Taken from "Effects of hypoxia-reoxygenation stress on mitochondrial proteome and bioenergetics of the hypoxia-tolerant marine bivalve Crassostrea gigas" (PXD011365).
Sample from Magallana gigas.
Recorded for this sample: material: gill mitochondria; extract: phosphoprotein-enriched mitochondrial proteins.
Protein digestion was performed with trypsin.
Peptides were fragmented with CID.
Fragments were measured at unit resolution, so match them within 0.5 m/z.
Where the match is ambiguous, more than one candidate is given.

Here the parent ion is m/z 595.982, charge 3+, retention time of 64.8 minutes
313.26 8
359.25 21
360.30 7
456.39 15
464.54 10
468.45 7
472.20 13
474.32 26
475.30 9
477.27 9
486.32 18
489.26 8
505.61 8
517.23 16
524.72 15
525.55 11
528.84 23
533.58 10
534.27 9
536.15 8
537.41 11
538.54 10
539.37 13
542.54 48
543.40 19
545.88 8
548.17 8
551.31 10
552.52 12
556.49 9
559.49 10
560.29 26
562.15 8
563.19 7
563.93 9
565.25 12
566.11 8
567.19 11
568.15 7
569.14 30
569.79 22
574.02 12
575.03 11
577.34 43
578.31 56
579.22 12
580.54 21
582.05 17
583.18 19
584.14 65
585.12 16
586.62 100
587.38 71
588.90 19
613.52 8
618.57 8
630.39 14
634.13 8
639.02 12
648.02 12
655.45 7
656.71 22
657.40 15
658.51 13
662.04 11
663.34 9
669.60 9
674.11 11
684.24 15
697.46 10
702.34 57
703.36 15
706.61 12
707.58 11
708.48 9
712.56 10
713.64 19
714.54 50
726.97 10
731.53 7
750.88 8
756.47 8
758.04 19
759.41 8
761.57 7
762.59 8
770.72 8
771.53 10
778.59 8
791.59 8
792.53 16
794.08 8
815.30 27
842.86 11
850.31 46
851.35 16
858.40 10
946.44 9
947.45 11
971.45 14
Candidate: ASTKPQSTGLLDLDSPR
Confidence: 99%
Matched intensity: 14%
Species: Magallana gigas
Marked peaks:
359.25 y3
474.32 y4
475.30 y4 isotope
486.32 b10(2+)
613.52 b6
702.34 y6
703.36 y6 isotope
714.54 b14(2+)
758.04 b15(2+)
858.40 b9 or y16(2+)